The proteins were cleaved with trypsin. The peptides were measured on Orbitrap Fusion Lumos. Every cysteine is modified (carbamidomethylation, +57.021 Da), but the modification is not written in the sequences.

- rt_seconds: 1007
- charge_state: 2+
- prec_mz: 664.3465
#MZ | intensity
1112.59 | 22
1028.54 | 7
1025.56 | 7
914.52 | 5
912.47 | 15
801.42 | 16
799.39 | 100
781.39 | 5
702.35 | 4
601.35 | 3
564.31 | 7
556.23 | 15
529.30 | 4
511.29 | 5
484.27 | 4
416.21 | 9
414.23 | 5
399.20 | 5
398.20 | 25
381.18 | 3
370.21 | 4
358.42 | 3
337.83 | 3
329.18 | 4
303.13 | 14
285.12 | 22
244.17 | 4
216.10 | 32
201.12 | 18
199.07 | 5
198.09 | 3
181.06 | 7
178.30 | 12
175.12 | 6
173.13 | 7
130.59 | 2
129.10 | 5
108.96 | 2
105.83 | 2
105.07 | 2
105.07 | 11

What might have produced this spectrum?
SQSLLPSQNEPK
Assignment confidence: secure

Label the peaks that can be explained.
y1-H2O 129.10; int. SL-CO 173.13; b2-H2O 198.09; b2-NH3 199.07; int. SL 201.12; b2 216.10; y2 244.17; b3-H2O 285.12; b3 303.13; int. QSL 329.18; b4-H2O 398.20; b4 416.21; b5-H2O 511.29; b5 529.30; int. PSQNE 556.23; y6 702.35; y7-H2O 781.39; y7 799.39; y8 912.47; y9 1025.56; y10 1112.59

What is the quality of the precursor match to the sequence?
The calculated value is m/z 664.3462, and the resulting error is +0.4 ppm.

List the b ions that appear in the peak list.
b2, b3, b4 and b5.

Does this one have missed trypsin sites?
No site was missed.